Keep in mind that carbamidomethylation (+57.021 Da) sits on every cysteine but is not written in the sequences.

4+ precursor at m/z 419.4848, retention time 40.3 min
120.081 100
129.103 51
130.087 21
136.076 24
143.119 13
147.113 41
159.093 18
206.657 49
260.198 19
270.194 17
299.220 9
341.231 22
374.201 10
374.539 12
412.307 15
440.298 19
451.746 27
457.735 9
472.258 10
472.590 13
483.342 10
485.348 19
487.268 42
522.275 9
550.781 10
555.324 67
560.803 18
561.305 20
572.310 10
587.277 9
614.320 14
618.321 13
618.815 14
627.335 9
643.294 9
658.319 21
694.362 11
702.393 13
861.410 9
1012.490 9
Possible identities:
  LRAVDFAERHGYIK [99%]
Formula: C76H119N23O20
Mass error: +5.9 ppm
Cleavages seen: 8 of 13
Observed mass: 1673.910 Da
Order taken from the database: L1-R2, A7-E8, R9-Y12
Peak identities: 120.081 = Imm-F; 129.103 = y_1-H2O+; 130.087 = y_1-NH3+; 136.076 = Imm-Y; 147.113 = y_1+; 260.198 = y_2+; 270.194 = b_2+; 341.231 = b_3+; 374.201 = y_9+++; 374.539 = y_9+++ iso1; 412.307 = a_4+; 440.298 = b_4+; 451.746 = b_8++; 487.268 = y_8++; 555.324 = b_5+; 560.803 = y_9++; 561.305 = y_9++ iso1; 618.321 = y_10++; 694.362 = y_12-H2O++; 702.393 = b_6+

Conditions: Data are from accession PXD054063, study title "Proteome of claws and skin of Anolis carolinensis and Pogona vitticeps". Species in the dataset: Anolis carolinensis and Pogona vitticeps. Sample details: material: back skin. The protease here was trypsin. Instrument and fragmentation method: Orbitrap Exploris 480, HCD.